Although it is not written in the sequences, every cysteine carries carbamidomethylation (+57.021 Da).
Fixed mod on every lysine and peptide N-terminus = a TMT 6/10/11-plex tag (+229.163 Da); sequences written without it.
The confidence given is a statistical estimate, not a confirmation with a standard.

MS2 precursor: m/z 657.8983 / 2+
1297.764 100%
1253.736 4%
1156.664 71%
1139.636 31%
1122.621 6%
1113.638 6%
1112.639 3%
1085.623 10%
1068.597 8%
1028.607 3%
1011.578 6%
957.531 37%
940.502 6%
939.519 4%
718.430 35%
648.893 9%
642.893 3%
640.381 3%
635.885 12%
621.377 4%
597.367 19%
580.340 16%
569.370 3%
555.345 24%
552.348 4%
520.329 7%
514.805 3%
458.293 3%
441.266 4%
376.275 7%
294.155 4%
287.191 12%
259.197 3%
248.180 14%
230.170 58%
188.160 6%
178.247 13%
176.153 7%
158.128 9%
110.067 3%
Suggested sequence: GPGRPTGSK
Match probability: 0.99
Modifications: only the fixed ones; Explained intensity: 33%; Backbone bonds with an ion: 6 of 8; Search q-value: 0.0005; From protein: High mobility group protein B2 (HMGB2, P26583); Species: Homo sapiens; Order not shown by the fragments: P2-G3, G7-S8
Matched peaks:
1297.764 100% [?]
1253.736 4% [?]
1156.664 71% [?]
1139.636 31% [?]
1122.621 6% [?]
1113.638 6% [?]
1112.639 3% [?]
1085.623 10% [?]
1068.597 8% [?]
1028.607 3% [y8]
1011.578 6% [y8-NH3]
957.531 37% [?]
940.502 6% [?]
939.519 4% [b8]
718.430 35% [y5]
648.893 9% [p-H2O²⁺]
642.893 3% [?]
640.381 3% [?]
635.885 12% [?]
621.377 4% [y4]
597.367 19% [b4]
580.340 16% [b4-NH3]
569.370 3% [a4]
555.345 24% [?]
552.348 4% [?]
520.329 7% [y3]
514.805 3% [y8²⁺]
458.293 3% [?]
441.266 4% [b3]
376.275 7% [y1]
294.155 4% [?]
287.191 12% [b1]
259.197 3% [a1]
248.180 14% [?]
230.170 58% [cleaved tag]
188.160 6% [?]
178.247 13% [?]
176.153 7% [?]
158.128 9% [?]
110.067 3% [?]

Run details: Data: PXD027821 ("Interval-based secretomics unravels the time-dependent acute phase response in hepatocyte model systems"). Source species: Homo sapiens. The sample: material: secretome (cell culture supernatant). Protein digestion was performed with trypsin. These spectra were measured on Q Exactive.